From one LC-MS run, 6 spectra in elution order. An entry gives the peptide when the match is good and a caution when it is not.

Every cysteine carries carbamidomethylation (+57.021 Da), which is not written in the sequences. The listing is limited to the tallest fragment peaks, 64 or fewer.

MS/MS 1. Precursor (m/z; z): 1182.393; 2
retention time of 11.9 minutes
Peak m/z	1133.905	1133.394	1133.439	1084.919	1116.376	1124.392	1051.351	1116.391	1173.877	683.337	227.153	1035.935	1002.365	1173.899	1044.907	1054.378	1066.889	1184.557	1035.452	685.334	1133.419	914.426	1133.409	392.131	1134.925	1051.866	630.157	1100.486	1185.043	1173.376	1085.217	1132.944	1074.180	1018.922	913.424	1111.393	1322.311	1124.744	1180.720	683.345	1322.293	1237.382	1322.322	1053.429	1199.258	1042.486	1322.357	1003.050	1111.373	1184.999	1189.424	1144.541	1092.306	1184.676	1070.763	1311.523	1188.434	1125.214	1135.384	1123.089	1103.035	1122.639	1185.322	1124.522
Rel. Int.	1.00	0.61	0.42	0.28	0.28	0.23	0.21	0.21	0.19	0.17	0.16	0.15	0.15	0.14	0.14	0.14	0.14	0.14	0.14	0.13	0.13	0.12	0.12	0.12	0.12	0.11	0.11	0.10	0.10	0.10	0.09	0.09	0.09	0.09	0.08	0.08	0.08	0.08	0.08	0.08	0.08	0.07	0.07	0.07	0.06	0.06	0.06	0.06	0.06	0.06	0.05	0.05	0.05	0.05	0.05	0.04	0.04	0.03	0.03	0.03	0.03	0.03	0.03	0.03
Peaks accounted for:
* 392.131 = y3 +EED
* 630.157 = y5 +S(+79.97)A
* 1322.311 = y10
* 683.337 = b6
* 913.424 = b8 +TE
* 1051.351 = b17++
* 1002.365 = b17-H3PO4++
* 1066.889 = b18-H3PO4++
* 1133.394 = parent-H3PO4++
* 1173.376 = parent-H2O++
* 1173.877 = parent-NH3++
Possible peptides:
1) KPAQEETEETS(+79.97)S(+79.97)QES(+79.97)AEED	less likely, 35%
2) KPAQEETEET(+79.97)SS(+79.97)QES(+79.97)AEED	less likely, 20%
3) KPAQEETEET(+79.97)S(+79.97)SQES(+79.97)AEED	less likely, 20%
4) KPAQEETEET(+79.97)S(+79.97)S(+79.97)QESAEED	less likely, 5%
5) something else	less likely, 20%
Localization is not certain.
Observed mass: 2362.771 Da

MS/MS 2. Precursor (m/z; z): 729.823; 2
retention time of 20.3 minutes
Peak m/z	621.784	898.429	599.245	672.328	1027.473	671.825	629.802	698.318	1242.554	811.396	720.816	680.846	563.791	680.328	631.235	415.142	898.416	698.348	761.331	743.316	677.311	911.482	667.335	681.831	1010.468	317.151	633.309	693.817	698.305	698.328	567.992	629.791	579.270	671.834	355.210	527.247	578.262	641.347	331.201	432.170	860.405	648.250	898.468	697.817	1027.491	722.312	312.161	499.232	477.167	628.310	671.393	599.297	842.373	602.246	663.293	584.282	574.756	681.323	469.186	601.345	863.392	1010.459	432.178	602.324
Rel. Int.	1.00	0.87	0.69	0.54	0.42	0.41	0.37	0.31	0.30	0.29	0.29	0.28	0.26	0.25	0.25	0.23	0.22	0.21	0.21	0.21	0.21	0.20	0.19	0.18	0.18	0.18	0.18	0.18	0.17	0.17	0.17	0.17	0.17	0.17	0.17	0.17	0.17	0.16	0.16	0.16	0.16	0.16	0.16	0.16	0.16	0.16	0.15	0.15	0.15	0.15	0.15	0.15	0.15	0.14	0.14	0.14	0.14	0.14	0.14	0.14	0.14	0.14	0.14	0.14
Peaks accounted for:
* 331.201 = y3 +PSK
* 599.245 = y5 +TS(+79.97)
* 698.318 = y6 +V
* 811.396 = y7 +L
* 898.429 = y8 +S
* 1027.473 = y9 +E
* 578.262 = y10++ +Q
* 1242.554 = y11 +S
* 621.784 = y11++
* 432.170 = b4
* 648.250 = b6 +ES
* 761.331 = b7 +L
* 860.405 = b8 +V
* 1010.459 = y9-NH3
* 677.311 = y12-H2O++
* 415.142 = b4-NH3
* 743.316 = b7-H2O
* 720.816 = parent-H2O++
Possible peptides:
1) SESQESLVTS(+79.97)PSK	highly likely, 85%
2) SESQESLVT(+79.97)SPSK	less likely, 5%
3) SESQESLVTSPS(+79.97)K	less likely, 5%
Localization is not certain.
PTMs: phosphorylation on S10 | Monoisotopic mass: 1457.6287 Da | Explained intensity: 41% | Observed mass: 1457.631 Da

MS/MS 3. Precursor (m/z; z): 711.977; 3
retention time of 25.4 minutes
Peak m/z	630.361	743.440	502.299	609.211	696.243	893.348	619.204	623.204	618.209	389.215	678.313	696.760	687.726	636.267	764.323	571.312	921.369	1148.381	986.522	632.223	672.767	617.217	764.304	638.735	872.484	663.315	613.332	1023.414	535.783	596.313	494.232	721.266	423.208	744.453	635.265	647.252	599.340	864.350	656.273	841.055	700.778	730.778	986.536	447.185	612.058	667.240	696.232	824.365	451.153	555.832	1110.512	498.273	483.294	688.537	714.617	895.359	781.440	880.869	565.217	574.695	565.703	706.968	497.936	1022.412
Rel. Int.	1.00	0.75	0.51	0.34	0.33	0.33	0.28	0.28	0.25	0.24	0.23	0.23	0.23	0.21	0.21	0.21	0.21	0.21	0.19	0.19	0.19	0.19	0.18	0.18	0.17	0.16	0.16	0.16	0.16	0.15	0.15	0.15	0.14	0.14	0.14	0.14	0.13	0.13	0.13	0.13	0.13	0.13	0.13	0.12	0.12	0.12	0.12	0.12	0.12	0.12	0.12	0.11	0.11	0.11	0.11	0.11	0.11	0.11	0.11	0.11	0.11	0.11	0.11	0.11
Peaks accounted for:
* 636.267 = y10++
* 880.869 = y14++
* 1022.412 = b9
* 656.273 = y11-NH3++
* 1023.414 = b9 isotope
Possible peptides:
1) DGEAVWFGCDVGKHFNS(+79.97)K as its M+1 isotope	less likely, 30%
2) DSPS(+79.97)AVFEQDLENKEMSK	less likely, 10%
3) something else	about even, 60%
Another sequence also explains some of the peaks.
Observed mass: 2132.909 Da (M+1 peak)

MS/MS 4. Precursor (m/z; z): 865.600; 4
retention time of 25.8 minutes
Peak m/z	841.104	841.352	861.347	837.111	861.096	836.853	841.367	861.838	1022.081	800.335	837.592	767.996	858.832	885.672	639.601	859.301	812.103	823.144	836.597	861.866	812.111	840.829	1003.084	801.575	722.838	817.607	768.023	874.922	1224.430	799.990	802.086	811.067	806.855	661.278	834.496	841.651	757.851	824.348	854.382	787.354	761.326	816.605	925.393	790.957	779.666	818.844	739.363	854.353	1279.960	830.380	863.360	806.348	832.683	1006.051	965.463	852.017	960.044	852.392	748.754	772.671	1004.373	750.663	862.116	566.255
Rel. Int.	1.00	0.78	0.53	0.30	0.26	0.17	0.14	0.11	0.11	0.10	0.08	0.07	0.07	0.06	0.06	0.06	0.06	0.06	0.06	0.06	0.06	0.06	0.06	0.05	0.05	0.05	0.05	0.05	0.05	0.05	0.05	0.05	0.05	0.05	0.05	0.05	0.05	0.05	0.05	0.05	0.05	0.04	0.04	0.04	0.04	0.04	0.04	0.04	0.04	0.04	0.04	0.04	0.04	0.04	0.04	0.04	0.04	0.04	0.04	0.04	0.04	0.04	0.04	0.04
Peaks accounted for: no assignments
Possible peptides: unknown
Observed mass: 3458.371 Da

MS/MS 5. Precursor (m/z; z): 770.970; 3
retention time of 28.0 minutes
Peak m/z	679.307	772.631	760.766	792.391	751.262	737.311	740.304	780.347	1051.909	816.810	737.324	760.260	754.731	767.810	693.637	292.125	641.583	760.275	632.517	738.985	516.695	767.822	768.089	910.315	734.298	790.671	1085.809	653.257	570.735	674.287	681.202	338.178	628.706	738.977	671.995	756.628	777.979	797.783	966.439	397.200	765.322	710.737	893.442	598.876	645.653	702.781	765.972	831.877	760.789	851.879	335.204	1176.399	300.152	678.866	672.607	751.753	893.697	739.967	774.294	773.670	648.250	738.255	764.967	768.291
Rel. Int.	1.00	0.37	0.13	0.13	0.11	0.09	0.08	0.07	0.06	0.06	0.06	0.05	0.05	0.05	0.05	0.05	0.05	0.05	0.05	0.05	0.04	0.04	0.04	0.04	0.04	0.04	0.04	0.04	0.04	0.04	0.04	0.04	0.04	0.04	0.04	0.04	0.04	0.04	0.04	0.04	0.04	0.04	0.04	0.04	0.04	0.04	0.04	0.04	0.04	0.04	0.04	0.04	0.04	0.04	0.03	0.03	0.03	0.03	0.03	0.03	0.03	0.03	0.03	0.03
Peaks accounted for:
* 338.178 = y2 +YR
* 679.307 = y5 +PDE
* 792.391 = y6 +I
* 893.442 = y7 +T
* 760.260 = b13++
* 816.810 = b14++ +I
* 751.262 = b13-H2O++
* 751.753 = b13-NH3++
* 767.822 = b14-H3PO4++
* 764.967 = parent-H2O+++
Possible peptides:
1) ADGQS(+79.97)DENKDDYTIPDEYR	about even, 45%
2) ADGQSDENKDDY(+79.97)TIPDEYR	less likely, 5%
3) something else	about even, 50%
Localization is not certain.
Observed mass: 2309.888 Da

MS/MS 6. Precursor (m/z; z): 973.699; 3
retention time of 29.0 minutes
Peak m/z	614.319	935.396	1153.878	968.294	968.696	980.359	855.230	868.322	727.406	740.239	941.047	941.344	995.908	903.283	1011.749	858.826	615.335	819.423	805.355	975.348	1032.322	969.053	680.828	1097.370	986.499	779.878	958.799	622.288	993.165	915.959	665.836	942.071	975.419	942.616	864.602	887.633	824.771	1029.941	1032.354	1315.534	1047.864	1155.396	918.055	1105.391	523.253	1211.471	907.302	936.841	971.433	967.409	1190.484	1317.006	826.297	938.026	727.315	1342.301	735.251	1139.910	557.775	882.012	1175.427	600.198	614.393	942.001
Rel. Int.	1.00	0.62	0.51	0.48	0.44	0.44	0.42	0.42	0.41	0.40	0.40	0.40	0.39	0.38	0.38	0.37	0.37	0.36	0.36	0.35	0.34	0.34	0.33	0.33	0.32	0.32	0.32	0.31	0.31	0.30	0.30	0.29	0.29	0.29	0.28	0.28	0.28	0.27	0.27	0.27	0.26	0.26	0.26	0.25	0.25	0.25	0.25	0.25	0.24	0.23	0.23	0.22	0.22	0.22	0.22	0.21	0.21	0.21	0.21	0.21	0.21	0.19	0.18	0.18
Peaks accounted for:
* 614.319 = y5
* 727.406 = y6 +L
* 557.775 = y9++ +EEE
* 622.288 = y10++ +E
* 1211.471 = y19++
* 903.283 = b14++
* 1032.322 = b16++ +EE
* 740.239 = b12-H3PO4++
* 958.799 = b15-H2O++
* 1047.864 = b17-H3PO4++
* 941.047 = parent-H3PO4+++
Possible peptides:
1) S(+79.97)QTTTERDS(+79.97)DT(+79.97)DVEEEELPVENR	less likely, 25%
2) S(+79.97)QTTT(+79.97)ERDS(+79.97)DTDVEEEELPVENR	less likely, 20%
3) S(+79.97)QTTT(+79.97)ERDSDT(+79.97)DVEEEELPVENR	less likely, 5%
4) S(+79.97)QTT(+79.97)TERDS(+79.97)DTDVEEEELPVENR	less likely, 5%
5) something else	about even, 45%
Localization is not certain.
Observed mass: 2918.075 Da

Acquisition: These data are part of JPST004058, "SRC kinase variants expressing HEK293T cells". The sample material stems from Homo sapiens. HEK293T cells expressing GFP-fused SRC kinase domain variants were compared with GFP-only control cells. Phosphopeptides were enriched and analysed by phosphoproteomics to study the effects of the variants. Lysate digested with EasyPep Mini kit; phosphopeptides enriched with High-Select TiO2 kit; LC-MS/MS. Sample conditions: strain: HEK293T; material: cell lysate; extract: TiO2 phosphopeptide enrichment; genotype: GFP only (control). The protease used was trypsin.